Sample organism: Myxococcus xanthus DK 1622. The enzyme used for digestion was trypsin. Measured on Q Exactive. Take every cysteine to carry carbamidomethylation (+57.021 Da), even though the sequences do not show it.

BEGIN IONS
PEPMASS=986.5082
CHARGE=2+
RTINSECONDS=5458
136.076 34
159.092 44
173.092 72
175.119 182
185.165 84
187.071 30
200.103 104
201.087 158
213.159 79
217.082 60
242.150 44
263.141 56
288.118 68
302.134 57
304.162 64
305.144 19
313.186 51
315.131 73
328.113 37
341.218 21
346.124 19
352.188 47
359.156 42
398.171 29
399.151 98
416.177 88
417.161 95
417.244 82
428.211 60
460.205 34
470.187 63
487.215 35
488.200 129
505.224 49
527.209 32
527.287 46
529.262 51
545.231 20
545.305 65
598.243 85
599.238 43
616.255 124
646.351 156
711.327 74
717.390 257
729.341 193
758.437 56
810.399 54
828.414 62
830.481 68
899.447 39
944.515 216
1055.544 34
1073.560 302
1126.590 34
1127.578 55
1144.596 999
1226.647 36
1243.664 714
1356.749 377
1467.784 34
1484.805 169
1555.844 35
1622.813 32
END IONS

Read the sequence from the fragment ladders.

The precursor ion (m/z 986.5082, charge 2+) has a neutral mass of 1971.002 Da.

The y series goes from the C-terminus, and its starting value is water plus a proton (19.018):
y1 175.119: +156.101 = R
y2 304.162: +129.043 = E
y3 417.244: +113.082 = L/I
y4 545.305: +128.061 = Q
y5 646.351: +101.046 = T
y6 717.390: +71.039 = A
y7 830.481: +113.091 = L/I
y8 944.515: +114.034 = N
y9 1073.560: +129.045 = E
y10 1144.596: +71.036 = A
y11 1243.664: +99.068 = V
y12 1356.749: +113.085 = L/I
y13 1484.805: +128.056 = Q
y14 1555.844: +71.039 = A
Difference between MH+ and the last y ion: 416.17 = a gap that this step does not resolve

Series: b; read from: N-terminus; start: a proton (1.007):
b2 201.087: +200.080 = a gap, perhaps A + E
b3 302.134: +101.047 = T
b4 417.161: +115.027 = D
b5 488.200: +71.039 = A
b6 616.255: +128.055 = Q
b7 729.341: +113.086 = L/I
b8 828.414: +99.073 = V
b9 899.447: +71.033 = A

Together the steps give [200.080]TDAQLVAENLATQLER, with each open stretch written as its mass. Mass does not tell L from I, so L stands for either.

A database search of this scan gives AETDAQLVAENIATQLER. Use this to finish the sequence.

The gap of 200.080 is AE, calculated 200.080.
Calculated mass 1970.991 Da; observed 1971.002 Da.

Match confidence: 90%
Peaks accounted for:
y10	1144.596
y11	1243.664
y12	1356.749
y9	1073.560
y6	717.390
y8	944.515
b7	729.341
y1	175.119
y13	1484.805
b2	201.087
y5	646.351
b5	488.200
b6	616.255
int. AQ	200.103
b4-H2O	399.151
b4	417.161
int. TDAQ	416.177
b6-H2O	598.243
int. LV-CO	185.165
y3	417.244
int. LV	213.159
b7-H2O	711.327
int. DAQ	315.131
a2	173.092
int. TDA	288.118
y7	830.481
y4	545.305
y2	304.162
b5-H2O	470.187
b8	828.414
int. DAQL	428.211
int. TD	217.082
b3	302.134
y10-NH3	1127.578
b8-H2O	810.399
int. AQL	313.186
int. QL	242.150
b9	899.447
int. ETD-H2O	328.113
y11-NH3	1226.647
y14	1555.844
y9-H2O	1055.544
y10-H2O	1126.590
a5	460.205
y13-NH3	1467.784
int. DA	187.071
int. QLV	341.218
int. ETD	346.124